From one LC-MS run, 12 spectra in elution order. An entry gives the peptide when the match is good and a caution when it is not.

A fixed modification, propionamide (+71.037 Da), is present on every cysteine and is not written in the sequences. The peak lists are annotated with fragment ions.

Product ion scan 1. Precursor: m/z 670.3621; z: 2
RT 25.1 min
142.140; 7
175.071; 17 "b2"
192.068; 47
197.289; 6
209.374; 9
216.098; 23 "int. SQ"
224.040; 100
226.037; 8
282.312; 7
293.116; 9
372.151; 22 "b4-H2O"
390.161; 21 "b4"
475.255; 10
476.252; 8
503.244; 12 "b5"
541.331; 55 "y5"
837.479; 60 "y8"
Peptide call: SSSQIPAQPPVTK
Probability correct: 90%
Measured neutral mass: 1338.710 Da

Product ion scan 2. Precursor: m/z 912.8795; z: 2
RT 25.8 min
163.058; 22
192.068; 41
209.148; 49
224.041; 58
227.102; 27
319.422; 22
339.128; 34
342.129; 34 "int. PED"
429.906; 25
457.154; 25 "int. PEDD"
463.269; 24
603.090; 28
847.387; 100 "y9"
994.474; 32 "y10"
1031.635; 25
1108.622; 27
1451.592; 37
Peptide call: EGSTPEDDFPSSSGNGNK
Probability correct: 60%
Measured neutral mass: 1823.744 Da

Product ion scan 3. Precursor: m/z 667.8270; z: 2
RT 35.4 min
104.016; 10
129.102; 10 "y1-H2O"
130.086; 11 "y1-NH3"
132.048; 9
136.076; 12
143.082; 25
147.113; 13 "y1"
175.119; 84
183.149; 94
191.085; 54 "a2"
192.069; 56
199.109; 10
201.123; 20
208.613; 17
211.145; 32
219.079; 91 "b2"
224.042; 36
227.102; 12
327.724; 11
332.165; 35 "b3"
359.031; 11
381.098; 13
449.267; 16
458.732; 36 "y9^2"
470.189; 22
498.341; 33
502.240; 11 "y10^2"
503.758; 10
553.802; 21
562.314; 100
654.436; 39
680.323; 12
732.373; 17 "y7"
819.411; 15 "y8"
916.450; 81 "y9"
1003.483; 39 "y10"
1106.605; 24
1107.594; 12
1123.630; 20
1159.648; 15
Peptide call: SMLSPSGSCGPIK
Probability correct: 99%
Measured neutral mass: 1333.639 Da

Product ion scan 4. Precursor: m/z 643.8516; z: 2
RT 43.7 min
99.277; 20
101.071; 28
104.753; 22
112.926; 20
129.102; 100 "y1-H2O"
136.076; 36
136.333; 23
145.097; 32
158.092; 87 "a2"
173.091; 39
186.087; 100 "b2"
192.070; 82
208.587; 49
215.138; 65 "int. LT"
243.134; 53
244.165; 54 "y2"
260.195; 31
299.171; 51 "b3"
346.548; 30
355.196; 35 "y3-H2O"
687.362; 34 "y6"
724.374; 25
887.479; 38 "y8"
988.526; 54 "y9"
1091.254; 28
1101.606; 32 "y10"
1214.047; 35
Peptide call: NALTSITNVEPK
Probability correct: 90%
Measured neutral mass: 1285.689 Da

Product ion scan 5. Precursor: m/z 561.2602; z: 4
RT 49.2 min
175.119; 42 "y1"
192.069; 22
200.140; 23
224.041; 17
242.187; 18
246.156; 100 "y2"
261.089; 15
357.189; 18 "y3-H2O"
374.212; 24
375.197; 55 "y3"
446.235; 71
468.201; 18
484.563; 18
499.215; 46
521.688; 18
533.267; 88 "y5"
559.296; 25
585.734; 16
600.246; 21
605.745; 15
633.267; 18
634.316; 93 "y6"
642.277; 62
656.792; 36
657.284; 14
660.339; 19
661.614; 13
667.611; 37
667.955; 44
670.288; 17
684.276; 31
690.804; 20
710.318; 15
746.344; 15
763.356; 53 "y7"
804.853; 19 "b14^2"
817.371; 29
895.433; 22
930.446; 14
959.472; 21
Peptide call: VSRM[+15.9949]FHSAALDM[+15.9949]TETGTEAR
Probability correct: 90%
Measured neutral mass: 2241.012 Da

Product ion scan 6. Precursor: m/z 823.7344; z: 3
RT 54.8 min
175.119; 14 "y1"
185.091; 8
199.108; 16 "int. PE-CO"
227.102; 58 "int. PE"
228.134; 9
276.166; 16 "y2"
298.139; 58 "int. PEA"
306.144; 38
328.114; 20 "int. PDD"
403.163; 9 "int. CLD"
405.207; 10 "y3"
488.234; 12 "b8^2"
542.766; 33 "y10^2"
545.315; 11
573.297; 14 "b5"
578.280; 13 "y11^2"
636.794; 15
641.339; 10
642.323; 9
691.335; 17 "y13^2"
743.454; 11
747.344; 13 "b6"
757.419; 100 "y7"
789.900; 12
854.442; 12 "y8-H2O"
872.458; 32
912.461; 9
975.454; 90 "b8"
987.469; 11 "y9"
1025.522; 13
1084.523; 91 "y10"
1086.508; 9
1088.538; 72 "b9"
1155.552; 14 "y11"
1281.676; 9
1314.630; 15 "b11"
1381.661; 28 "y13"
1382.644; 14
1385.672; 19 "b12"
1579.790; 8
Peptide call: SRSELCLDLPEAPDDPAALETR
Probability correct: 99%
Measured neutral mass: 2468.181 Da

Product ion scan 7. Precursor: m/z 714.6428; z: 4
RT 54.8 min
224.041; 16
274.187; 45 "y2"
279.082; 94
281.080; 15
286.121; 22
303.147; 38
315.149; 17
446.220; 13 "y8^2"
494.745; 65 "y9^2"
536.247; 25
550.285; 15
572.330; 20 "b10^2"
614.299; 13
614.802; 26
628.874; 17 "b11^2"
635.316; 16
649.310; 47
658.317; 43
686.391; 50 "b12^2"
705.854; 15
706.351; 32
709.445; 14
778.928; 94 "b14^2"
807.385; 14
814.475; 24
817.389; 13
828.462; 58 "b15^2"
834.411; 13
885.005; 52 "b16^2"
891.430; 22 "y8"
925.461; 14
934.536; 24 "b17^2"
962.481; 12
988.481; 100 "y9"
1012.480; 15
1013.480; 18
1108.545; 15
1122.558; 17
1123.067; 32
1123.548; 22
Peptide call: RVVLRGEVAYIDGQVLVPPGYGQDVR
Probability correct: 90%
Measured neutral mass: 2854.542 Da

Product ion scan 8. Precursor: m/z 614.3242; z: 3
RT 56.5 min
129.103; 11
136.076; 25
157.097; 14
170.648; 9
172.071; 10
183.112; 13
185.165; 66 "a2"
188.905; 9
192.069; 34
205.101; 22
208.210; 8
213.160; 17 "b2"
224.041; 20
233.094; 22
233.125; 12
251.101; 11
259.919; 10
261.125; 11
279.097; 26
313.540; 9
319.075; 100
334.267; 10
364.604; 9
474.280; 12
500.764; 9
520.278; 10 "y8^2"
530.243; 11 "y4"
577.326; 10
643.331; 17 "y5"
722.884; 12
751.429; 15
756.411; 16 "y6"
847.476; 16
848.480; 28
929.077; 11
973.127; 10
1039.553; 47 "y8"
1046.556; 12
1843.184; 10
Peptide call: LVTMASAQPWLLHSMR
Probability correct: 90%
Measured neutral mass: 1839.951 Da

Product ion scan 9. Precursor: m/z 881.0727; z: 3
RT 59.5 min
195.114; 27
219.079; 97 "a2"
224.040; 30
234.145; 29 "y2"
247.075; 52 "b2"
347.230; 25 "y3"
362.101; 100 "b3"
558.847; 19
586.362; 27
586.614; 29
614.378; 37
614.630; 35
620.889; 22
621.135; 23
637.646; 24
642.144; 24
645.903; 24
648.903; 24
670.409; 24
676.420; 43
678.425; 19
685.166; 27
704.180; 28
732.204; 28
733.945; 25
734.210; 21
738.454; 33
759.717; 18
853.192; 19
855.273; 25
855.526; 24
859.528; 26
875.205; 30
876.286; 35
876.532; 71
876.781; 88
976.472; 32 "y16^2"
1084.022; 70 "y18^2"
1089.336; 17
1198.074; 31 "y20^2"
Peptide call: DMDLSQYVIRGDDEEWNEVLSK
Probability correct: 90%
Measured neutral mass: 2640.196 Da

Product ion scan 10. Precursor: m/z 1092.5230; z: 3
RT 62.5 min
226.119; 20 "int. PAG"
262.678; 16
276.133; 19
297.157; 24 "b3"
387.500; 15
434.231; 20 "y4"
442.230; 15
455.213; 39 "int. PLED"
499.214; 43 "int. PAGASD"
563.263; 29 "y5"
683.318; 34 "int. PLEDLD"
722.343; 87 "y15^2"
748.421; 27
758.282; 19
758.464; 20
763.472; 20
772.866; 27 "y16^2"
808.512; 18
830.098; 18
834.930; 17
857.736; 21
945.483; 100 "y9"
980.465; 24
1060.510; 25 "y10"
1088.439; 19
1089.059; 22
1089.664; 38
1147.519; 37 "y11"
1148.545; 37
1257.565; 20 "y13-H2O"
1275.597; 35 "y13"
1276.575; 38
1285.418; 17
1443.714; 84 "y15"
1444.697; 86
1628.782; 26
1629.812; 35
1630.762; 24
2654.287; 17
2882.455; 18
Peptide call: AQPLEDLDGFQELFQTPAGASDPVSVEESAK
Probability correct: 90%
Measured neutral mass: 3274.547 Da

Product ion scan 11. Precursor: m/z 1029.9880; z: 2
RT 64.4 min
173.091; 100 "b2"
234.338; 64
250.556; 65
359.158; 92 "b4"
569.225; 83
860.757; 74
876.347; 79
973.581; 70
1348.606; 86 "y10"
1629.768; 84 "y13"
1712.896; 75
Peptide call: TAADAPAIMNWDLFFTM[+15.9949]K
Probability correct: 30%
Alternative assignments: TAADAPAIM[+15.9949]NWDLFFTMK (30%)
Measured neutral mass: 2057.961 Da

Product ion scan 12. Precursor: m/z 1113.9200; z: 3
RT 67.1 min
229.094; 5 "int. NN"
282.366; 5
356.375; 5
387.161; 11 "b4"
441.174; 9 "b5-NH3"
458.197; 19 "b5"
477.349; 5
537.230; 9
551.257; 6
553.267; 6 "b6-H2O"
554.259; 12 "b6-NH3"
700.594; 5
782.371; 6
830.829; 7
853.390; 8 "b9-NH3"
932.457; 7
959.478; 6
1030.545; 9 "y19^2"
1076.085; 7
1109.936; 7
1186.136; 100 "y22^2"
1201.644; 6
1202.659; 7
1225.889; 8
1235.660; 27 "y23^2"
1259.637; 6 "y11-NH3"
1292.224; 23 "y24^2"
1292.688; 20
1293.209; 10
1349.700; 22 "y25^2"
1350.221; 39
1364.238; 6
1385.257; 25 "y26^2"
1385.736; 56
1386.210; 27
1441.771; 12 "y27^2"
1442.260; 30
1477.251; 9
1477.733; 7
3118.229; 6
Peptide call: ASNNALADLVPVDVVVNTSLAAAWYSGVNRPR
Probability correct: 90%
Measured neutral mass: 3338.738 Da

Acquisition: The sample is from Mus musculus. The sample: strain: NIH-3T3; material: fibroblast cells; treatment: retroviral transduction of ARHGAP36-LAP; time: 24 hours after transduction; medium: DMEM with 10% calf serum; extract: LAP tandem affinity purification (anti-GFP and S-protein beads), on-bead digest. Proteins were digested with trypsin.